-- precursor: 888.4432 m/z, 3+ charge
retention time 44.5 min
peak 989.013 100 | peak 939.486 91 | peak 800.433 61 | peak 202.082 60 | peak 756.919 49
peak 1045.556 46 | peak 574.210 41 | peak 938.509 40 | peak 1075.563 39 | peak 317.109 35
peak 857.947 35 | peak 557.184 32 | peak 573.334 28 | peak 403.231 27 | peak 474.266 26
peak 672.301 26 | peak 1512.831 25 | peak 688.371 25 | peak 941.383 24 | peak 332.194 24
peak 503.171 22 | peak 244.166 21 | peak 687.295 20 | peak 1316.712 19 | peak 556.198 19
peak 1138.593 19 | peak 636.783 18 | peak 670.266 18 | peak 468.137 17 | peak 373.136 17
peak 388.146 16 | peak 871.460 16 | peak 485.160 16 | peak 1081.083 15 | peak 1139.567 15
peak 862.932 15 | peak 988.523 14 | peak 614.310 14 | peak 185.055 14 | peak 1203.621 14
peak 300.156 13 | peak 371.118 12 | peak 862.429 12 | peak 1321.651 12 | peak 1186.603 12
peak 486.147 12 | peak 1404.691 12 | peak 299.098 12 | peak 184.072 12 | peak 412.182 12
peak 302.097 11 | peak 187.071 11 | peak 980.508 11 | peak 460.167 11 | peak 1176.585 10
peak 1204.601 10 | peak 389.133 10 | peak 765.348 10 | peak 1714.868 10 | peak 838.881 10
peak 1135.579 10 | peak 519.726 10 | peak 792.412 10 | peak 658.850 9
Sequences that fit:
* NSDADAIVYDSPVLQHHIDVAAGQK [0.99]
Theoretical neutral mass: 2662.2987 Da
Protein: ABC transport system glutamine-binding protein (FRAAL3079, Q0RL82)
Residues: 299-323
Taxon: Frankia alni
Order not shown by the fragments: N1-S2, P12-V13, H17-I18, G23-K25
Matched peaks: y(18)(2+) (989.013) | y(17)(2+) (939.486) | y(15)(2+) (800.433) | b(2) (202.082) | y(14)(2+) (756.919) | y(19)(2+) (1045.556) | b(6) (574.210) | y(9) (938.509) | y(10) (1075.563) | b(3) (317.109) | y(16)(2+) (857.947) | b(6)-17 (557.184) | y(6) (573.334) | y(4) (403.231) | y(5) (474.266) | y(14) (1512.831) | y(7) (688.371) | y(3) (332.194) | b(5) (503.171) | b(7) (687.295) | y(12) (1316.712) | b(6)-18 (556.198) | y(21)(2+) (1138.593) | b(7)-17 (670.266) | internal DADA (373.136) | b(4) (388.146) | b(5)-18 (485.160) | y(20)(2+) (1081.083) | b(2)-17 (185.055) | y(11) (1203.621) | internal DAI (300.156) | b(4)-17 (371.118) | y(11)-17 (1186.603) | b(5)-17 (486.147) | b(3)-18 (299.098) | b(2)-18 (184.072) | internal DAD (302.097) | internal DA (187.071) | y(18)-17(2+) (980.508) | internal SDAD (389.133) | y(16) (1714.868) | y(12)(2+) (658.850)

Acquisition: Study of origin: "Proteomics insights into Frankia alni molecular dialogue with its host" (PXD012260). The sample comes from Frankia alni ACN14a. Conditions of this sample: strain: ACN14a. The proteins underwent trypsin digestion. Which instrument? Q Exactive.